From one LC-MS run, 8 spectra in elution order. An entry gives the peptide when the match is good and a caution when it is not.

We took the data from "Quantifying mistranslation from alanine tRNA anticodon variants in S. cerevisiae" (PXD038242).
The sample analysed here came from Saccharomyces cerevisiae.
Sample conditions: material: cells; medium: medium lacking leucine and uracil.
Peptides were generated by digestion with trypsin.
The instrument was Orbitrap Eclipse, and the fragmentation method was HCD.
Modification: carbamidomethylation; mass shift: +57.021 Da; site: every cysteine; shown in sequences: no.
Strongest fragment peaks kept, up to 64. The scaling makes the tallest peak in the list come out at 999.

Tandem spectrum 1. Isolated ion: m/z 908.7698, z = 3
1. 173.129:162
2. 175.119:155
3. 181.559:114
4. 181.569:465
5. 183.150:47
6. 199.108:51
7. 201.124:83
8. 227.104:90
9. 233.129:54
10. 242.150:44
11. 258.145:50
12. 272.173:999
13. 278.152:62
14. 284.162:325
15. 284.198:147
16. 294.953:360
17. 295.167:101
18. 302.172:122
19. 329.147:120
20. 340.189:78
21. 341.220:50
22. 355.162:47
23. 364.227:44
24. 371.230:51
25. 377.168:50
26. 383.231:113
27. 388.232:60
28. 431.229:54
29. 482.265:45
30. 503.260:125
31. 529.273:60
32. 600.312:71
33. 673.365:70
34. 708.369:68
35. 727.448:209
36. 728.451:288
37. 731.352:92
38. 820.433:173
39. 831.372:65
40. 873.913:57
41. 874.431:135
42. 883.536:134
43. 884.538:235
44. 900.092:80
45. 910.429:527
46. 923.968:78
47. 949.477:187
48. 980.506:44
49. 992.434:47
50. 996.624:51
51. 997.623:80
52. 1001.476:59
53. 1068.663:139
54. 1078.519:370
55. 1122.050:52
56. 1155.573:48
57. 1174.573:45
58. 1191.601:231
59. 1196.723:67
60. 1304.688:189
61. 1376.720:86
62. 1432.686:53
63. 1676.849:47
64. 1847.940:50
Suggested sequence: SLTVPELTQQMFDAK[Acetyl]NM[Oxidation]MAAADPR as its M+1 isotope
P(correct): 80%
Next best: SLTVPELTQQM[Oxidation]FDAK[Acetyl]NMMAAADPR as its M+1 isotope (5%); none of these (15%)
Matched peaks for the leading candidate:
  175.119 y1
  272.173 y2
  529.273 y5
  600.312 y6
  731.352 y7
  992.434 y9
  201.124 b2
  302.172 b3
  284.162 b3-H2O
  383.231 b4-H2O
  173.129 a2
  329.147 int. AAAD
  340.189 int. PEL
  355.162 int. AADP

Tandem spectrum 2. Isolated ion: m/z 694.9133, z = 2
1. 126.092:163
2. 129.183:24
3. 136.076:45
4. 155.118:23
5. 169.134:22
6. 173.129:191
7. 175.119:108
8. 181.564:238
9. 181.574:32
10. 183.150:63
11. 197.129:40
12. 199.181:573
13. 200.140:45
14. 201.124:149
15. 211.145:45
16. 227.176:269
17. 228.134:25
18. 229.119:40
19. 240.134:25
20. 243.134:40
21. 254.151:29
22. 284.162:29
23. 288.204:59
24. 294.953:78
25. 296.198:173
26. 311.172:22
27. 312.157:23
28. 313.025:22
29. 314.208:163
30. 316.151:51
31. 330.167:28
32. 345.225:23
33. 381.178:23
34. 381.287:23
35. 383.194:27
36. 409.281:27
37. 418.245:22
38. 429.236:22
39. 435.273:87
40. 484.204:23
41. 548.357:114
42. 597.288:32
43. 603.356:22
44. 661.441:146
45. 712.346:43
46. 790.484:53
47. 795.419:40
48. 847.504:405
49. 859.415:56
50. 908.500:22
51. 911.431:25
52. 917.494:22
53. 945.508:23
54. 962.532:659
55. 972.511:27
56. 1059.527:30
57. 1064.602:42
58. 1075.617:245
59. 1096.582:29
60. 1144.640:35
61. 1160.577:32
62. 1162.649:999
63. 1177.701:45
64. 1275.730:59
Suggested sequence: LLSLDGEILFIR
P(correct): 99%
Matched peaks:
  175.119 y1
  288.204 y2
  435.273 y3
  548.357 y4
  661.441 y5
  790.484 y6
  847.504 y7
  962.532 y8
  1075.617 y9
  1162.649 y10
  1275.730 y11
  227.176 b2
  314.208 b3
  418.245 y3-NH3
  945.508 y8-NH3
  1144.640 y10-H2O
  296.198 b3-H2O
  409.281 b4-H2O
  199.181 a2
  173.129 int. LS-CO
  201.124 int. LS
  229.119 int. LD
  243.134 int. EI
  316.151 int. SLD
  429.236 int. LSLD

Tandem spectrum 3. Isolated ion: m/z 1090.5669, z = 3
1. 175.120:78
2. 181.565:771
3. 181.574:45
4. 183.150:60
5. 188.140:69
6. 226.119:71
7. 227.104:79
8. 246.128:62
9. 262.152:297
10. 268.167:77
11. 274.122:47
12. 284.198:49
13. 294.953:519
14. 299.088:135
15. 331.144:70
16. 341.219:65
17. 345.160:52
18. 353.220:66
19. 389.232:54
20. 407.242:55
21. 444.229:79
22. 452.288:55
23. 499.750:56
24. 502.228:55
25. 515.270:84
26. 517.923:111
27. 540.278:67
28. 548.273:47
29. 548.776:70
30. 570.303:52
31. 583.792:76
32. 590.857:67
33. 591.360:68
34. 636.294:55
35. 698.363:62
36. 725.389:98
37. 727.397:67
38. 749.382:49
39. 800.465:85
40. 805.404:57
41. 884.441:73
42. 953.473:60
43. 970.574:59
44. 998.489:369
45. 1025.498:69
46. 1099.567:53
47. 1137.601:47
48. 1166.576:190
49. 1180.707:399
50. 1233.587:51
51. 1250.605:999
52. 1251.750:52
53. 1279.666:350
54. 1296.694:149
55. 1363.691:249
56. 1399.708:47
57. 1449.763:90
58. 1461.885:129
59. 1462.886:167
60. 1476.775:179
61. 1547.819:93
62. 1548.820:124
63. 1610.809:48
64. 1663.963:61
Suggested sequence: HVK[Acetyl]YQWNPAIK[Acetyl]CIAIIPQFELSTADSR
P(correct): 85%
Next best: none of these (15%)
Matched peaks:
  175.120 y1
  262.152 y2
  636.294 y6
  749.382 y7
  1025.498 y9
  1250.605 y11
  1363.691 y12
  1476.775 y13
  1547.819 y14
  407.242 b3
  570.303 b4
  698.363 b5
  884.441 b6
  998.489 b7
  499.750 b7(2+)
  548.273 b8(2+)
  1166.576 b9
  583.792 b9(2+)
  1279.666 b10
  1449.763 b11
  725.389 b11(2+)
  805.404 b12(2+)
  1233.587 y11-NH3
  389.232 b3-H2O
  226.119 int. PQ
  246.128 int. CI-CO
  274.122 int. CI
  284.198 int. IK[Acetyl]
  331.144 int. K[Acetyl]C
  345.160 int. CIA
  444.229 int. IK[Acetyl]C
  452.288 int. PAIK[Acetyl]
  502.228 int. PQFE
  515.270 int. AIK[Acetyl]C
  1548.820 y14 M+1

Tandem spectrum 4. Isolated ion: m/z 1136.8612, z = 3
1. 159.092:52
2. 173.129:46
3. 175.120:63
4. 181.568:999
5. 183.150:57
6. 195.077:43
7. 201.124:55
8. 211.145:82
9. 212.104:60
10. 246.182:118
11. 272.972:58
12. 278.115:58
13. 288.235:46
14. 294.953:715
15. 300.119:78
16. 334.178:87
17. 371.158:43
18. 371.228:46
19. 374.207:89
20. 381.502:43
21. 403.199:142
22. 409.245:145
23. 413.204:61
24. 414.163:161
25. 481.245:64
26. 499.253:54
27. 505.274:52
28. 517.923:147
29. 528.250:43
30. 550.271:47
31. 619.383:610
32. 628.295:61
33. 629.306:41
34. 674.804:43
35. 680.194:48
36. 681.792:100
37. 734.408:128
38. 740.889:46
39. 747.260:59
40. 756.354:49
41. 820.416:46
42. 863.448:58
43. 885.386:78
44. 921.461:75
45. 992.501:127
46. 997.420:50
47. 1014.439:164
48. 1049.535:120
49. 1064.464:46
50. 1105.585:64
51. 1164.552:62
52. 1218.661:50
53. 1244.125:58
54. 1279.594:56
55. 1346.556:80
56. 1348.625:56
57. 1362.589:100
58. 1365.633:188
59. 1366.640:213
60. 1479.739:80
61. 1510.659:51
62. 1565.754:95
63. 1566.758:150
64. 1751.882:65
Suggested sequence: NPSDITQEEYNAFYK[Acetyl]SISNDWEDPLYVK as its M+1 isotope
P(correct): 70%
Next best: NPSDITQEEYNAFYK[Acetyl]SISN[Deamidated]DWEDPLYVK (30%)
Matched peaks for the leading candidate:
  246.182 y2
  409.245 y3
  619.383 y5
  734.408 y6
  863.448 y7
  1049.535 y8
  1164.552 y9
  1365.633 y11
  1565.754 y13
  212.104 b2
  414.163 b4
  628.295 b6
  756.354 b7
  1014.439 b9
  1362.589 b12
  674.804 y11-NH3(2+)
  195.077 b2-NH3
  997.420 b9-NH3
  300.119 int. PSD
  371.228 int. K[Acetyl]SI
  374.207 int. PLY
  413.204 int. PSDI
  481.245 int. FYK[Acetyl]
  159.092 imm W
  1366.640 y11 M+1
  1566.758 y13 M+1

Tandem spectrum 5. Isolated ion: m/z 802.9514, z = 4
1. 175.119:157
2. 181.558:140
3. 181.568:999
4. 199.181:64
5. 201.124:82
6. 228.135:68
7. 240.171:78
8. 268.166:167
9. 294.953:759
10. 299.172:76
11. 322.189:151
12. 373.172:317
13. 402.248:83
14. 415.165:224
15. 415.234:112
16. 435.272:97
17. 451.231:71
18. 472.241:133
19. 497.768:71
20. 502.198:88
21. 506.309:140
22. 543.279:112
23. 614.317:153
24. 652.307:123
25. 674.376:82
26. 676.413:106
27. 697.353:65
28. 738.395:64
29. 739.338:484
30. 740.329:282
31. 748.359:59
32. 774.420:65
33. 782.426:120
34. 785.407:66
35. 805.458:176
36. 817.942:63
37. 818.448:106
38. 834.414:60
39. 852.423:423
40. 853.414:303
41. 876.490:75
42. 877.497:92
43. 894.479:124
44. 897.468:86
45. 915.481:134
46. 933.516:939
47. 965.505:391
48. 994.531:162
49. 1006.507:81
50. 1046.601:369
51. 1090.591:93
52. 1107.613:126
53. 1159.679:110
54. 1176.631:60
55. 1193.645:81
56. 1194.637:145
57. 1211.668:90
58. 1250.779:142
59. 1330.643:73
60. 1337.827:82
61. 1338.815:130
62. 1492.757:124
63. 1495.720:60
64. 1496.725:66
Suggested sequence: LISHAGSLTNLSK[Acetyl]QAASTVQILGAEK[Acetyl]ALFR
P(correct): 90%
Matched peaks:
  175.119 y1
  322.189 y2
  435.272 y3
  506.309 y4
  676.413 y5
  805.458 y6
  876.490 y7
  933.516 y8
  1046.601 y9
  1159.679 y10
  877.497 y24(3+)
  994.531 b10
  497.768 b10(2+)
  1107.613 b11
  1194.637 b12
  782.426 b15(2+)
  817.942 b16(2+)
  1090.591 b11-NH3
  1176.631 b12-H2O
  674.376 b13-NH3(2+)
  738.395 b14-NH3(2+)
  1193.645 b24-H2O(2+)
  199.181 a2
  818.448 b16(2+) M+1

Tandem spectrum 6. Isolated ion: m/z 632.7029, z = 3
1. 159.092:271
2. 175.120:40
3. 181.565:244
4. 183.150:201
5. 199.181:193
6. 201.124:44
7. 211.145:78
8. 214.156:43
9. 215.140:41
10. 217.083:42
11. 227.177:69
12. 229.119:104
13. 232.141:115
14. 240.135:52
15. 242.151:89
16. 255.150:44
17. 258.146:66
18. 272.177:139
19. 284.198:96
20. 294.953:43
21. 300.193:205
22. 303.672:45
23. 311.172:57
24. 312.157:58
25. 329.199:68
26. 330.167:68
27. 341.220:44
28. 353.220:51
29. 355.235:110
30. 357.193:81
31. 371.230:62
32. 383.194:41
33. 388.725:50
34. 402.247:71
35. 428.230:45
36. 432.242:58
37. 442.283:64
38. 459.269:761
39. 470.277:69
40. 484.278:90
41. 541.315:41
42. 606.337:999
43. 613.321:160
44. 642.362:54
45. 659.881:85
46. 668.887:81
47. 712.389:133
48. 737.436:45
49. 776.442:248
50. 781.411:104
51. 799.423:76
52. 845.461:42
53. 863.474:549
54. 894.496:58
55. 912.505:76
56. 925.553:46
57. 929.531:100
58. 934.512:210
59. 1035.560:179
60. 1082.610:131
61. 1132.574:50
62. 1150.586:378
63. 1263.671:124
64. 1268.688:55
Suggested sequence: LIGWATIK[Acetyl]K[Acetyl]GTTLEPIA
P(correct): 40%
Next best: none of these (60%)
Matched peaks:
  300.193 y3
  227.177 b2
  284.198 b3
  470.277 b4
  541.315 b5
  642.362 b6
  925.553 b8
  737.436 b7-H2O
  668.887 b12-H2O(2+)
  199.181 a2
  442.283 a4
  159.092 imm W

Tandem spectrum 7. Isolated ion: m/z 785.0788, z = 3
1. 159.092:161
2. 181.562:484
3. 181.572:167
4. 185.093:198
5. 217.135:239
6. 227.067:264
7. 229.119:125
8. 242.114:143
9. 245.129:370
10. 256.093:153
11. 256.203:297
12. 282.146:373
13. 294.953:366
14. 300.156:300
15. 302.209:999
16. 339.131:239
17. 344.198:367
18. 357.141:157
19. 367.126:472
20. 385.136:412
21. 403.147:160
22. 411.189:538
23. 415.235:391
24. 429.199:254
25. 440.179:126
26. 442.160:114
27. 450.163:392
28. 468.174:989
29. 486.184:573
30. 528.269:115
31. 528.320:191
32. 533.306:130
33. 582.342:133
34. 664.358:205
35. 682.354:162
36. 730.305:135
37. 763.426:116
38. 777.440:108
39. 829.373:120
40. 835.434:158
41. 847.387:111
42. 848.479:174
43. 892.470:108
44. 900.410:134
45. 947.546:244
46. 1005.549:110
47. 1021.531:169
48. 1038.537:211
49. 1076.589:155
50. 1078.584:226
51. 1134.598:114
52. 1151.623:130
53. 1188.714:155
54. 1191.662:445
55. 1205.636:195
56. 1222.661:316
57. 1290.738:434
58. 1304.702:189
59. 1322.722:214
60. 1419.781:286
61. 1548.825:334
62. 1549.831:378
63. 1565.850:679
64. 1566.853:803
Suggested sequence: EDGTTPFVAIWK[Acetyl]HGIVEEK[Acetyl]I
P(correct): 40%
Next best: none of these (60%)
Matched peaks:
  302.209 y2
  415.235 y7(2+)
  1322.722 y10
  403.147 b4
  847.387 b8
  1304.702 y10-H2O
  227.067 b2-H2O
  385.136 b4-H2O
  486.184 b5-H2O
  730.305 b7-H2O
  829.373 b8-H2O
  900.410 b9-H2O
  282.146 int. TTP-H2O
  300.156 int. TTP
  344.198 int. PFV
  411.189 int. EEK[Acetyl]-H2O
  429.199 int. EEK[Acetyl]
  528.269 int. VEEK[Acetyl]
  528.320 int. PFVAI
  159.092 imm W

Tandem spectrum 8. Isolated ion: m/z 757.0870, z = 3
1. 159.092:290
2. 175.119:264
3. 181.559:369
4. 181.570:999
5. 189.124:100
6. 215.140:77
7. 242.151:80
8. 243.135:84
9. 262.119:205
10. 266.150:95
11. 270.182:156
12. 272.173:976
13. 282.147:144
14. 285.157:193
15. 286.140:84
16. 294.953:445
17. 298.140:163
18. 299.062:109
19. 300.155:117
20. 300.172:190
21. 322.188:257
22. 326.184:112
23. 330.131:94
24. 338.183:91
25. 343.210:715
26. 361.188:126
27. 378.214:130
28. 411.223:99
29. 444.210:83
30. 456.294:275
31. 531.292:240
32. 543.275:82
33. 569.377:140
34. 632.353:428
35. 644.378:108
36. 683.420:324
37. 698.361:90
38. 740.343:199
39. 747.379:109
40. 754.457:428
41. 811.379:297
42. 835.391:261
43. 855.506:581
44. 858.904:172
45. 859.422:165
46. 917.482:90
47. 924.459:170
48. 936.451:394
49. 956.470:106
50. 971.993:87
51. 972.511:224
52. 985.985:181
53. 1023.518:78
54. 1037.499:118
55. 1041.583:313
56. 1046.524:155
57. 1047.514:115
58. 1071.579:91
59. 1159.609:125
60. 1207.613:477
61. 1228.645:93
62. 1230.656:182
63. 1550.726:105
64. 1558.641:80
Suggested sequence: FNVK[Acetyl]IGDIEK[Acetyl]WTANLLPAR
P(correct): 90%
Matched peaks:
  175.119 y1
  343.210 y3
  456.294 y4
  569.377 y5
  683.420 y6
  754.457 y7
  855.506 y8
  1041.583 y9
  262.119 b2
  361.188 b3
  531.292 b4
  266.150 b4(2+)
  644.378 b5
  326.184 y3-NH3
  286.140 int. IGD
  159.092 imm W